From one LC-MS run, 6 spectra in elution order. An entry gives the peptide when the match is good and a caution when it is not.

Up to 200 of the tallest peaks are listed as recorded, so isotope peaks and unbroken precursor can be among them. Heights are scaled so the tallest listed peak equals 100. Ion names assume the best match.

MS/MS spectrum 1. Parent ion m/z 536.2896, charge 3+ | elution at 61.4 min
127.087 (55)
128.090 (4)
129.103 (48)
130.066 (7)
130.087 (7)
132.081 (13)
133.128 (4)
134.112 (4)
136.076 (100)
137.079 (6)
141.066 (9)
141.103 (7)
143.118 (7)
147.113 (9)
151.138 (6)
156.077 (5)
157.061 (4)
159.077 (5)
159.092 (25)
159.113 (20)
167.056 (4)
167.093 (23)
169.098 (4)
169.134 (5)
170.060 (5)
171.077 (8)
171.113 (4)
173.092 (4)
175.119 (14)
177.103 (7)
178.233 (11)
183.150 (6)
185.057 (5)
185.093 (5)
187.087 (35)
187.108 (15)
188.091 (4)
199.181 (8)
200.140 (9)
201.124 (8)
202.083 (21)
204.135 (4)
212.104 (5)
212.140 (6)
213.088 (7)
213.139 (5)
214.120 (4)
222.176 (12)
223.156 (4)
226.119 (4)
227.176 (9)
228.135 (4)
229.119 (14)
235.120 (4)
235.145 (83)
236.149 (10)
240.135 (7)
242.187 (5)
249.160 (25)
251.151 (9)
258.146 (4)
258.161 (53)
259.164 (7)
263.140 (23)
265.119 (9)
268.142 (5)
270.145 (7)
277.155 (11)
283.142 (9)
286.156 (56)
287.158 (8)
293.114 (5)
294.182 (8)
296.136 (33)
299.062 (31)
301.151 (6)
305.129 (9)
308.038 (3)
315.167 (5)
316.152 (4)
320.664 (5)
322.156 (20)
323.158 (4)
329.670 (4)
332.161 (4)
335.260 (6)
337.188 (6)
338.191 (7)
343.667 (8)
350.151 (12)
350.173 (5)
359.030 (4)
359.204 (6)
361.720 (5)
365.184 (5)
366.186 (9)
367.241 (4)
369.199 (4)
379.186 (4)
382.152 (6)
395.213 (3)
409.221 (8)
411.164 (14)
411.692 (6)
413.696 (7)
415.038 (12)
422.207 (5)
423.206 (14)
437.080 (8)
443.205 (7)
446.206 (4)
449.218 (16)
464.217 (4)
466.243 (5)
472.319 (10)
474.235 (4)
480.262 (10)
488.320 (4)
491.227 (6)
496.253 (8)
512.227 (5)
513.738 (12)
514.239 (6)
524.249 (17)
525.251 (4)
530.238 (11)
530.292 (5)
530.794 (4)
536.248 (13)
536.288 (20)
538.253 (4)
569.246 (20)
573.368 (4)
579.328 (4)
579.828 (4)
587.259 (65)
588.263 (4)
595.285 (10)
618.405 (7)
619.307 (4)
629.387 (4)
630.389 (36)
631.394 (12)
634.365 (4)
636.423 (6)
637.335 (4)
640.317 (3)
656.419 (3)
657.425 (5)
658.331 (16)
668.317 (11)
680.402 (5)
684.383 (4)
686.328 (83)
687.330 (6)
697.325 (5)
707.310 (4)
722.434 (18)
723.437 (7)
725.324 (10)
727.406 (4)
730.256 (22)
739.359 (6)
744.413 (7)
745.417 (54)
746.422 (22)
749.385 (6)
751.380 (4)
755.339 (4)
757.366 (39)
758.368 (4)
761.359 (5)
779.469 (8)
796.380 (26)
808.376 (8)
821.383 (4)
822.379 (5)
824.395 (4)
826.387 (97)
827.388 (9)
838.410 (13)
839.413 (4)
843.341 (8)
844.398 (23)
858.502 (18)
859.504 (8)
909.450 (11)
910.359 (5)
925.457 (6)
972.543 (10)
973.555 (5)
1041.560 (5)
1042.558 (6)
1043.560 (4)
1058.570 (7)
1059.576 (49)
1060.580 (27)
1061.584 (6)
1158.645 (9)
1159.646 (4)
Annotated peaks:
151.138  y1
222.176  y2
335.260  y3
472.319  y4
573.368  y5
630.389  y6
745.417  y7
858.502  y8
972.543  y9
1059.576  y10
530.292  y10^2
1158.645  y11
286.156  b2
449.218  b3
133.128  y1-18
134.112  y1-17
727.406  y7-18
1041.560  y10-18
1042.558  y10-17
268.142  b2-18
258.161  a2
536.288  prec^3
283.142  internal-VSN-18
296.136  internal-GTH
301.151  internal-VSN
315.167  internal-SNI
332.161  internal-YVS-18
350.173  internal-YVS
409.221  internal-GTHI
411.164  internal-DGTH
464.217  internal-YVSN
536.248  internal-WYVS
136.076  Imm-Y
159.092  Imm-W
137.079  Imm-Y+i
259.164  a2+i
287.158  b2+i
530.794  y10^2+i
631.394  y6+i
746.422  y7+i
859.504  y8+i
973.555  y9+i
1043.560  y10-17+i
1060.580  y10+i
1061.584  y10+2i
1159.646  y11+i
ID: VWYVSNIDGTHIAK(+4)
Conf.: near certain
Intensity explained: 31%
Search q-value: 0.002
From protein: Glucose-6-phosphate isomerase (GPI, P06744)
Protein positions: 181-194
Taxon: Homo sapiens
Order not shown by the fragments: V1-W2

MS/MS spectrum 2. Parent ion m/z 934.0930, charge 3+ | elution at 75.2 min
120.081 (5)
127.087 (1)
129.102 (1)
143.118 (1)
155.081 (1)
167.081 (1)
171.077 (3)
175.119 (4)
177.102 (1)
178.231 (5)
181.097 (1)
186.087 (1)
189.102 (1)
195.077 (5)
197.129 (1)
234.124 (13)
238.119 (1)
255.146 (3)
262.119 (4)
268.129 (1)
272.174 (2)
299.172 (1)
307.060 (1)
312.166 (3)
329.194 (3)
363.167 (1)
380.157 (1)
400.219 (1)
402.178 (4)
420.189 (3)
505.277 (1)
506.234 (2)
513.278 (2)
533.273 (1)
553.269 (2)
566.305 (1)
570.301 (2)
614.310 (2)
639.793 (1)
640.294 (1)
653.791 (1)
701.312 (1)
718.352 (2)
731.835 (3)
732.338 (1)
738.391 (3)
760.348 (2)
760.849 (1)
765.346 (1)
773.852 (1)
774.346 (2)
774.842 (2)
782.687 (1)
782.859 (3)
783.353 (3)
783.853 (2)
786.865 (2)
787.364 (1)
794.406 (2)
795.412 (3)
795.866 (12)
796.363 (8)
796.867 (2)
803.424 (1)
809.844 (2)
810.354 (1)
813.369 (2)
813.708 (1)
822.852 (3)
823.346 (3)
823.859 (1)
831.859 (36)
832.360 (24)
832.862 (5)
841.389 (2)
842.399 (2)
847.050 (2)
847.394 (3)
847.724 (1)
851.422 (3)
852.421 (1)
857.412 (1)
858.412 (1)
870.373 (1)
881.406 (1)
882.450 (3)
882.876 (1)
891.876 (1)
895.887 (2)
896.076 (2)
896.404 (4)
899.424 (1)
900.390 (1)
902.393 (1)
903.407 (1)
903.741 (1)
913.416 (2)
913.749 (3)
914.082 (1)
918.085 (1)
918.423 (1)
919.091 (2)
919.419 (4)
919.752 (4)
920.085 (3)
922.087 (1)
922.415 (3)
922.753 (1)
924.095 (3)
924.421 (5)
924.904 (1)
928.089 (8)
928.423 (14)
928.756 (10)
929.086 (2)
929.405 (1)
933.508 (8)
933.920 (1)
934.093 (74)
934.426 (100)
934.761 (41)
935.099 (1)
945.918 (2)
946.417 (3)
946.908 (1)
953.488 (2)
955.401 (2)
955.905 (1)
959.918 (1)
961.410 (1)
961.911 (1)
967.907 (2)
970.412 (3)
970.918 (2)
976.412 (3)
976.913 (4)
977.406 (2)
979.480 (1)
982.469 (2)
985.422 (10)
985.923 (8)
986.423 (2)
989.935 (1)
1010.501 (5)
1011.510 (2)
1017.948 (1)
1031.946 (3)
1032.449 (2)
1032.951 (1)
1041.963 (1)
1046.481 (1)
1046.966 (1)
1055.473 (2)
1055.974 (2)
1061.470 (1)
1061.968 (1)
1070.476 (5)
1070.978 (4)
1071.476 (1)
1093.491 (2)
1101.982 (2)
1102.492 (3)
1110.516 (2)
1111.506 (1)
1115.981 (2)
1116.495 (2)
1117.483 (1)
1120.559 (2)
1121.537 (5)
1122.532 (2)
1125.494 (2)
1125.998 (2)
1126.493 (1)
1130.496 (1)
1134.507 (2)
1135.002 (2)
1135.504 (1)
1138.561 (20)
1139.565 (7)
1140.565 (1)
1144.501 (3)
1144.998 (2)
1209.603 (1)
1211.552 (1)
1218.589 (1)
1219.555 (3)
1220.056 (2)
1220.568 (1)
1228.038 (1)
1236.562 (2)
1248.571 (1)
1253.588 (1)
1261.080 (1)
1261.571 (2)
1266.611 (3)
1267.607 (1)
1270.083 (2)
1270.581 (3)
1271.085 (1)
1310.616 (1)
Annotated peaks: nothing assigned
ID: unassigned

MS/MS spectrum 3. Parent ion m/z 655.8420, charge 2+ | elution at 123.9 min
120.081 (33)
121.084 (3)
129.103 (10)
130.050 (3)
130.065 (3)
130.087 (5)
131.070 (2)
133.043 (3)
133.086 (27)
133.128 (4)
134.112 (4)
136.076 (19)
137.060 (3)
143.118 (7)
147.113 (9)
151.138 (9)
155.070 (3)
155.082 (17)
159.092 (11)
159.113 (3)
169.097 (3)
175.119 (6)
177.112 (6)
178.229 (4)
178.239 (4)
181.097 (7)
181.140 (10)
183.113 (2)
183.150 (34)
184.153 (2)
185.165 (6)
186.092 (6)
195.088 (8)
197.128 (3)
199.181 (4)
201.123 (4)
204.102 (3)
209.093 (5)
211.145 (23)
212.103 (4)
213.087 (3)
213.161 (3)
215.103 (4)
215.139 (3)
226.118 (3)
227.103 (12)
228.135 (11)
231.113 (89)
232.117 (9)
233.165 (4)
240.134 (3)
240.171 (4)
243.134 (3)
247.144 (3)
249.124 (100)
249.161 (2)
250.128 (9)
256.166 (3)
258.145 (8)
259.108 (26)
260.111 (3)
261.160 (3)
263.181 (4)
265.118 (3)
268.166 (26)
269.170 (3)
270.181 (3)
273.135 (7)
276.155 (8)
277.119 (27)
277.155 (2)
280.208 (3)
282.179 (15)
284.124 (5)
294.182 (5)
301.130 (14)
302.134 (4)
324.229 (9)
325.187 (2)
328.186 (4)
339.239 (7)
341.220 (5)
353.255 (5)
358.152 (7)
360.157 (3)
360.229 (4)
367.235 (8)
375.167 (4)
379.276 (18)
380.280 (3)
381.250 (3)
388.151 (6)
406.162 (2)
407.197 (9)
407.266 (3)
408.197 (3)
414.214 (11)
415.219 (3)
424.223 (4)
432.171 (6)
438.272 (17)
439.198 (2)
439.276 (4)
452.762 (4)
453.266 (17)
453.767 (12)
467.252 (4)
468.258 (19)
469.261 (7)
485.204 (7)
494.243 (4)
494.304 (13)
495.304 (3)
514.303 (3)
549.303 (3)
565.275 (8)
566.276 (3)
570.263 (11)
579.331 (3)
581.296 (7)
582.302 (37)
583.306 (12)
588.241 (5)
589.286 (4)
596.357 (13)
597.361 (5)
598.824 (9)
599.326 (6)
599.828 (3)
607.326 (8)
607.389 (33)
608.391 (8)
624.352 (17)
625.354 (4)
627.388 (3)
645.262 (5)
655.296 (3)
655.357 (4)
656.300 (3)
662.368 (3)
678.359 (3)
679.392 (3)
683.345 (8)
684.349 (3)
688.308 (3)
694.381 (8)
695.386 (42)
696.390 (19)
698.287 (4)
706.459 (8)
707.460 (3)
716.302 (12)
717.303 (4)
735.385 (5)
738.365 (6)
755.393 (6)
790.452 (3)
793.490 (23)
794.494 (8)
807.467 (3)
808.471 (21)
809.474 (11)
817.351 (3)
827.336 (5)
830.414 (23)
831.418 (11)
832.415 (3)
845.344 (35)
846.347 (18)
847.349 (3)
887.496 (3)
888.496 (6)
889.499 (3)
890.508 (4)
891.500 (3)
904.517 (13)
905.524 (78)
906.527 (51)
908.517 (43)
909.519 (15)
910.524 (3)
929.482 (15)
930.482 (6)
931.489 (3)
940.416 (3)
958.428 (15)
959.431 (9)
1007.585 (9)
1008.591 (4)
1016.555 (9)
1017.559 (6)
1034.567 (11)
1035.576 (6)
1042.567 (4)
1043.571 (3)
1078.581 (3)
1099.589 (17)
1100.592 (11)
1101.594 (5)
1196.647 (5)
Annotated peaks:
151.138  y1
282.179  y2
468.258  y3
582.302  y4
695.386  y5
808.471  y6
905.524  y7
453.266  y7^2
1034.567  y8
277.119  b2
406.162  b3
133.128  y1-18
134.112  y1-17
565.275  y4-17
678.359  y5-17
888.496  y7-17
1016.555  y8-18
259.108  b2-18
388.151  b3-18
485.204  b4-18
249.124  a2
324.229  internal-PLL
341.220  internal-LLN
414.214  internal-LNW
432.171  internal-NWM
438.272  internal-PLLN
624.352  internal-PLLNW
755.393  internal-PLLNWM
120.081  Imm-F
159.092  Imm-W
121.084  Imm-F+i
250.128  a2+i
260.111  b2-18+i
415.219  internal-LNW+i
439.276  internal-PLLN+i
453.767  y7^2+i
469.261  y3+i
566.276  y4-17+i
583.306  y4+i
625.354  internal-PLLNW+i
696.390  y5+i
809.474  y6+i
889.499  y7-17+i
906.527  y7+i
1017.559  y8-18+i
1035.576  y8+i
ID: EFEPLLNWMK(+4)
Conf.: near certain
Intensity explained: 38%
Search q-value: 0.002
From protein: Endoplasmin (HSP90B1, P14625)
Protein positions: 614-623
Taxon: Homo sapiens
Order not shown by the fragments: E1-F2

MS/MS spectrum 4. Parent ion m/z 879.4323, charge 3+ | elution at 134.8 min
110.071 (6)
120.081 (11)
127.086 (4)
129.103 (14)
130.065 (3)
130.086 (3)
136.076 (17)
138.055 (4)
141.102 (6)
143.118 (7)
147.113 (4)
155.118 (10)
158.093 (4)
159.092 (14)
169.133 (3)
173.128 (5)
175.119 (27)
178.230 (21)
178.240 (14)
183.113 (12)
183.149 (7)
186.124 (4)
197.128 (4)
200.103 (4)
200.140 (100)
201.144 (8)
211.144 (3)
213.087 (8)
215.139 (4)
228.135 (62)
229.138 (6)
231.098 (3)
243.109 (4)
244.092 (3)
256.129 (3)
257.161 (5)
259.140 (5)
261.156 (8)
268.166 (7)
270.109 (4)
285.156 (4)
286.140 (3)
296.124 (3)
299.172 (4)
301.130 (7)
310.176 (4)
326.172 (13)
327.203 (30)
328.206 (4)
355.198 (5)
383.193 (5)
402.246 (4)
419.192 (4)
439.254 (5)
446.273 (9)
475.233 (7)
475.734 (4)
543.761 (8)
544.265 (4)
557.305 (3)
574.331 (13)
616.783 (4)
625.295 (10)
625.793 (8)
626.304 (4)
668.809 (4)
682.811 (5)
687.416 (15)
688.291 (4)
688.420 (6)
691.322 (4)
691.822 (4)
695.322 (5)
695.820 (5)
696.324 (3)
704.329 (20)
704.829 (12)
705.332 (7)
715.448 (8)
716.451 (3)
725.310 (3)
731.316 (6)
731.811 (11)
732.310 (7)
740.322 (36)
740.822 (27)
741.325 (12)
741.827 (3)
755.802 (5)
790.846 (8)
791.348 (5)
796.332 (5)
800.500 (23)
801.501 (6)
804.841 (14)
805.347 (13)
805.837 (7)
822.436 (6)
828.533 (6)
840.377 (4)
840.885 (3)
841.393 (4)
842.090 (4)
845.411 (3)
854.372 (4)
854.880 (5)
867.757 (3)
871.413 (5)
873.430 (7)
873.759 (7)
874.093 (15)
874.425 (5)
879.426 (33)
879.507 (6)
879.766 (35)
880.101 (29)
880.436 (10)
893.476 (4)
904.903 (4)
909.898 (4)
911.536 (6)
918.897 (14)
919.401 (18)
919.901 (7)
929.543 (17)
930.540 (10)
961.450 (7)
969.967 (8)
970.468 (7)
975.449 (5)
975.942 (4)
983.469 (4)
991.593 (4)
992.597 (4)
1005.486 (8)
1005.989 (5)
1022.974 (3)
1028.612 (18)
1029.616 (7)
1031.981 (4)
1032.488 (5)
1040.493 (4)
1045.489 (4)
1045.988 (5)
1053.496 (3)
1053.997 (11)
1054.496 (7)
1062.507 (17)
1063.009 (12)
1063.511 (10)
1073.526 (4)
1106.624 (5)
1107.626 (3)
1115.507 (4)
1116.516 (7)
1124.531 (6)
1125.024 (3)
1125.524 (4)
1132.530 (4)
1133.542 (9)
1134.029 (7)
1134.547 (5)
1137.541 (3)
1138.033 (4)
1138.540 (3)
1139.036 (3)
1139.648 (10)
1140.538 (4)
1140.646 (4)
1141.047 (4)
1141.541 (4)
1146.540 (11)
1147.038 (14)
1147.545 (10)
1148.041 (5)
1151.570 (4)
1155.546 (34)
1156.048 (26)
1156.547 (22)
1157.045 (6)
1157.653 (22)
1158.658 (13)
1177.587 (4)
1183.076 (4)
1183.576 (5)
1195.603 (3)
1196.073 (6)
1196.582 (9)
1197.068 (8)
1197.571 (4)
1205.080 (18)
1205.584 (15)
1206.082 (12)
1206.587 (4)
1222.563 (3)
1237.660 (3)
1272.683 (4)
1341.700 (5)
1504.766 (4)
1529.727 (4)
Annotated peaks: nothing assigned
ID: no reliable match

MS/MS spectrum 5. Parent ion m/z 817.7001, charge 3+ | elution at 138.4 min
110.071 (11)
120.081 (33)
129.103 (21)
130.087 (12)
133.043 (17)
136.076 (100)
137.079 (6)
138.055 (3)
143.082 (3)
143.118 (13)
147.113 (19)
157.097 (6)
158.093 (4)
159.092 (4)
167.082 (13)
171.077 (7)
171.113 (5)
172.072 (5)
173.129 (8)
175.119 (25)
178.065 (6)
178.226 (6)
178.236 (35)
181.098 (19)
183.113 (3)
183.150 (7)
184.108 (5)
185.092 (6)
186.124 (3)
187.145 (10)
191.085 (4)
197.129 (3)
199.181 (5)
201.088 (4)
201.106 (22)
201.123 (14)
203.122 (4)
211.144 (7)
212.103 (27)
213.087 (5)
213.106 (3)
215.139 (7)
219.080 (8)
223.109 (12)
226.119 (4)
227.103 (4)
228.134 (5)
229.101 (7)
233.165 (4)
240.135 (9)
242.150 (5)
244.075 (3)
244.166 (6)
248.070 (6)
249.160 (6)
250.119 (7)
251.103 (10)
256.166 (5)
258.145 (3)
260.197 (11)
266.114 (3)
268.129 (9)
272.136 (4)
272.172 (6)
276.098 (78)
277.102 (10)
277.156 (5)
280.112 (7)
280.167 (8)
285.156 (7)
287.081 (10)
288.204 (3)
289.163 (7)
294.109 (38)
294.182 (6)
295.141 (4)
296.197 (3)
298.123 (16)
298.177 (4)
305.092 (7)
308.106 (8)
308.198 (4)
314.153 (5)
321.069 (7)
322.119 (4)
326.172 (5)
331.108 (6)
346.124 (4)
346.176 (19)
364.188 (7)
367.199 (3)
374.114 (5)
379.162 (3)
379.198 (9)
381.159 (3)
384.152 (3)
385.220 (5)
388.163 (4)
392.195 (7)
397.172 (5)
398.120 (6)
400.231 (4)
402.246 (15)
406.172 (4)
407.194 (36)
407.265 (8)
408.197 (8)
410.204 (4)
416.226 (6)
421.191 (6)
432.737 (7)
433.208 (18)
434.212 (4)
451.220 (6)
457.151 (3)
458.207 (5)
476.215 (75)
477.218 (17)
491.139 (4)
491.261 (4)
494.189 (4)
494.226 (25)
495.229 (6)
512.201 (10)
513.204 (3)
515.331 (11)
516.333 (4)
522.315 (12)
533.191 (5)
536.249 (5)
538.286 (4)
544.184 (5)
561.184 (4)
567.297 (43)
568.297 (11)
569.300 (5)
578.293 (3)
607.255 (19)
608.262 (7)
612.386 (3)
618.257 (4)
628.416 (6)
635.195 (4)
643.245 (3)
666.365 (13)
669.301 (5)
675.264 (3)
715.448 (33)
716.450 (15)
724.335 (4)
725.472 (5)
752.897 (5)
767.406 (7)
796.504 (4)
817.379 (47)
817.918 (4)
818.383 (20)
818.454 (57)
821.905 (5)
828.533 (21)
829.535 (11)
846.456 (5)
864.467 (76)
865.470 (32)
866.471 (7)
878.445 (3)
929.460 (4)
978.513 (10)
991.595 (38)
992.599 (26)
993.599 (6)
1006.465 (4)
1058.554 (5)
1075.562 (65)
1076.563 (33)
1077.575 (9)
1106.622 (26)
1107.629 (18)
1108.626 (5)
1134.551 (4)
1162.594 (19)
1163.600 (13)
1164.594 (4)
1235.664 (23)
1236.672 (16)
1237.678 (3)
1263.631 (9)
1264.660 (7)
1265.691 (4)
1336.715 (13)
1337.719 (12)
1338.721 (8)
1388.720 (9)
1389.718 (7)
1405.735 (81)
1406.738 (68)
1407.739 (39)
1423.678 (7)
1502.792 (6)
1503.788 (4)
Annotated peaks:
147.113  y1
260.197  y2
407.265  y3
567.297  y4
666.365  y5
767.406  y6
864.467  y7
432.737  y7^2
978.513  y8
1075.562  y9
538.286  y9^2
1162.594  y10
1263.631  y11
1423.678  y12
294.109  b2
407.194  b3
494.226  b4
724.335  b6
129.103  y1-18
130.087  y1-17
846.456  y7-18
276.098  b2-18
476.215  b4-18
607.255  b5-18
266.114  a2
379.198  a3
157.097  internal-VG
167.082  internal-SP-18
173.129  internal-LS-28
183.113  internal-LS-18
184.108  internal-PN-28
185.092  internal-SP
191.085  internal-SM-28
201.123  internal-LS
212.103  internal-PN
219.080  internal-SM
248.070  internal-SC(cam)
249.160  internal-YL-28
277.156  internal-YL
280.112  internal-C(cam)F-28
280.167  internal-PTV-18
287.081  internal-GSC(cam)-18
298.177  internal-PTV
305.092  internal-GSC(cam)
308.106  internal-C(cam)F
321.069  internal-C(cam)C(cam)
346.176  internal-YLS-18
364.188  internal-YLS
410.204  internal-PNPT
421.191  internal-C(cam)FL
458.207  internal-PTVC(cam)
495.229  internal-YLSM
669.301  internal-PNPTVC(cam)
120.081  Imm-F
133.043  Imm-C(cam)
136.076  Imm-Y
137.079  Imm-Y+i
213.106  internal-PN+i
277.102  b2-18+i
408.197  b3+i
477.218  b4-18+i
568.297  y4+i
569.300  y4+2i
608.262  b5-18+i
865.470  y7+i
866.471  y7+2i
1076.563  y9+i
1077.575  y9+2i
1163.600  y10+i
1164.594  y10+2i
ID: (carb)-SYLSMVGSC(cam)C(cam)TSPNPTVC(cam)FLK
Conf.: very likely
Intensity explained: 48%
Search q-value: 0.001
From protein: Vitamin D-binding protein (GC, Q3MHN5)
Protein positions: 181-201
Taxon: Bos taurus
Order not shown by the fragments: S1-Y2, M5-V6, G7-C9

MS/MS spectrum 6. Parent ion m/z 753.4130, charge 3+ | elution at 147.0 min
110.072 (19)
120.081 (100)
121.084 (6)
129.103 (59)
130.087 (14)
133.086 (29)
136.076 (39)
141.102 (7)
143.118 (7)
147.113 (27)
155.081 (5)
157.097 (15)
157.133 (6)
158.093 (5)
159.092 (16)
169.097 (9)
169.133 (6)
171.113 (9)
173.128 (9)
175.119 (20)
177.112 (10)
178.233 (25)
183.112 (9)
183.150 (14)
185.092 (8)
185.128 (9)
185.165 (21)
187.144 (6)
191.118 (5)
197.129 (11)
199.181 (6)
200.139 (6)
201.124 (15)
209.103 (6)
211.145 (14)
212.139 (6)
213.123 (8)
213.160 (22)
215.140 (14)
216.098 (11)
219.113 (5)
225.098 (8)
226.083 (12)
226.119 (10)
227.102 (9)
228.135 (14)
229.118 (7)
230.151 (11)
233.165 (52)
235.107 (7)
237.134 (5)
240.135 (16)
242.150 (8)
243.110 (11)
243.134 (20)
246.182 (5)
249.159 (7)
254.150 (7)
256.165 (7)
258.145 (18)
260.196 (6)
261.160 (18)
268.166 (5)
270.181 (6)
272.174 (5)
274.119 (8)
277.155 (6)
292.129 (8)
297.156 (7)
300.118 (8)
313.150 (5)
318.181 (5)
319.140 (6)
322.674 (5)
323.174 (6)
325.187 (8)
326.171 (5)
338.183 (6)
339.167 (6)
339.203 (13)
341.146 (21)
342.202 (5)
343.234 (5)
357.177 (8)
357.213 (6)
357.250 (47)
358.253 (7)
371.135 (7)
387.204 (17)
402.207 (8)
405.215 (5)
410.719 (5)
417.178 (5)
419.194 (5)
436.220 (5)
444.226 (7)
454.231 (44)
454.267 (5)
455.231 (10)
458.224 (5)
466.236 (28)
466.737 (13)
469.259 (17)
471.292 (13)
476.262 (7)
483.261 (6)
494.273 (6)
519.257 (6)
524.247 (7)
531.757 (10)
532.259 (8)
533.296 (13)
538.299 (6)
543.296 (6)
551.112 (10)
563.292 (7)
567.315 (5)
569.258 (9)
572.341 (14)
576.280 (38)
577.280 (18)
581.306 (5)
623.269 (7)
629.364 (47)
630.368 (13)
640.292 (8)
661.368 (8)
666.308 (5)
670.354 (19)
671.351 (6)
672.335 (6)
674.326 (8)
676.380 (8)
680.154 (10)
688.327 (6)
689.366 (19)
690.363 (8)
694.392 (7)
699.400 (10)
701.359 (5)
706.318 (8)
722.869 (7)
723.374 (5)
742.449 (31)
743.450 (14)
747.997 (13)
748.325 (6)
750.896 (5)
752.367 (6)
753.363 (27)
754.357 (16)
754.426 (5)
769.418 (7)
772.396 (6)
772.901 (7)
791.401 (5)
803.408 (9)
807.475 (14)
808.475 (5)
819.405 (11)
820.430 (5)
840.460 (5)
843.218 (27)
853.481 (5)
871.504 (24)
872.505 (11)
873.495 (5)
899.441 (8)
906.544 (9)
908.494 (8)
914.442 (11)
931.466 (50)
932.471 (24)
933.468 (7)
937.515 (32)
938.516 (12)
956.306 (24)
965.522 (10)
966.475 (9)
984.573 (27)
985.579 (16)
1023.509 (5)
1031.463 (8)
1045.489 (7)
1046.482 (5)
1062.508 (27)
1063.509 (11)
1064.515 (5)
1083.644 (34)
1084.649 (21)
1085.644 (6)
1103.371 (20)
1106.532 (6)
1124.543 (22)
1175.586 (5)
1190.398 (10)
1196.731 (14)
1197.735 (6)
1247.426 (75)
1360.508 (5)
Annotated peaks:
147.113  y1
260.196  y2
357.250  y3
471.292  y4
572.341  y5
629.364  y6
742.449  y7
984.573  y9
1083.644  y10
1196.731  y11
157.097  b1
258.145  b2
405.215  b3
519.257  b4
576.280  b5
689.366  b6
803.408  b7
931.466  b8
1062.508  b9
1175.586  b10
130.087  y1-17
454.267  y4-17
853.481  y8-18
240.135  b2-18
387.204  b3-18
672.335  b6-17
914.442  b8-17
1045.489  b9-17
129.103  a1
230.151  a2
661.368  a6
313.150  internal-TNP
319.140  internal-FNG
325.187  internal-NPL
342.202  internal-VIE
120.081  Imm-F
121.084  Imm-F+i
358.253  y3+i
577.280  b5+i
630.368  y6+i
690.363  b6+i
743.450  y7+i
932.471  b8+i
933.468  b8+2i
985.579  y9+i
1063.509  b9+i
1064.515  b9+2i
1084.649  y10+i
1085.644  y10+2i
1197.735  y11+i
ID: (cam)-VTFNGLNQMIVIELGTNPLK
Conf.: very likely
Intensity explained: 36%
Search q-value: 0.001
From protein: Decorin (DCN, P07585)
Protein positions: 168-187
Taxon: Homo sapiens
Order not shown by the fragments: I12-E13

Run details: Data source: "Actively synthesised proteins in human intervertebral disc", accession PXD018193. In terms of species, the sample is from Homo sapiens. Recorded for this sample: material: nucleus pulposus; clinical group: adolescent idiopathic scoliosis (young, non-degenerated); treatment: ex vivo explant culture with heavy arginine and lysine in hypoxia (1% oxygen); time: 7 days; medium: arginine- and lysine-free alpha-MEM with 10% dialysed FBS, Arg6 and Lys4. The proteins had been digested by trypsin. Fragment spectra were generated by HCD and measured on Orbitrap Fusion Lumos.